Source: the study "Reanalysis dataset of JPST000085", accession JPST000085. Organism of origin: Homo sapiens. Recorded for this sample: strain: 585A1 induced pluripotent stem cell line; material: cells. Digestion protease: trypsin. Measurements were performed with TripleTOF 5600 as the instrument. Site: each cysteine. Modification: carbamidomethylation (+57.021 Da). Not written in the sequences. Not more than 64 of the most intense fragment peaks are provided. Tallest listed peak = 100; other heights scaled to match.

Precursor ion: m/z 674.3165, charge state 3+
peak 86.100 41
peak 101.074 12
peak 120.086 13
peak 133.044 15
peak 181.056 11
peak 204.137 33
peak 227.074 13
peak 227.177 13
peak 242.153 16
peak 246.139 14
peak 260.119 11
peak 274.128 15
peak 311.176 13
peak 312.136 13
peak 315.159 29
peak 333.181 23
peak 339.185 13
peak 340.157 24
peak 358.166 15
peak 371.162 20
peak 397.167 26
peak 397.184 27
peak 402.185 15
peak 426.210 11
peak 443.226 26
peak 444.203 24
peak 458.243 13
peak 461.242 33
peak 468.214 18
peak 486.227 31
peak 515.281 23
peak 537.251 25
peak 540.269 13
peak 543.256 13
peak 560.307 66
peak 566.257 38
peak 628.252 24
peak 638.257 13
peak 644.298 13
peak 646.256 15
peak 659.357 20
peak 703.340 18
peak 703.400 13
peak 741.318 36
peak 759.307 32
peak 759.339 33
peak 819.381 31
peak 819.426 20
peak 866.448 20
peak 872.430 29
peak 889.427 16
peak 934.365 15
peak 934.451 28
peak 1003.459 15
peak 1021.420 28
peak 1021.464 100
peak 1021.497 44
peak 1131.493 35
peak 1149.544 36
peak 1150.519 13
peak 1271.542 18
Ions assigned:
  1021.464 y9
  560.307 y5
  86.100 L/I immonium
  566.257 y10-H2O^2
  1149.544 y10
  204.137 y2
  461.242 y4
  759.339 b7
  486.227 b5
  872.430 b8
  934.451 y8
  443.226 y4-H2O
  628.252 b6-H2O
  340.157 b3-H2O
  333.181 y3
  468.214 b5-H2O
  242.153 internal LQ
  133.044 C(cam) immonium
  274.128 internal CL
  402.185 internal LGAC
  646.256 b6
  1003.459 y9-H2O
  358.166 b3
  227.177 internal LL
Match: EDLGACLLQSDCVVQEGK (99%)
Modifications: only the fixed ones
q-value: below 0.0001
Source protein: Cytochrome c oxidase assembly factor 5 (COA5, Q86WW8)
Location: 19-36
Precursor neutral mass: 2019.928 Da
Residues whose order the peaks leave open: E1-L3, G4-A5, D11-V13, G17-K18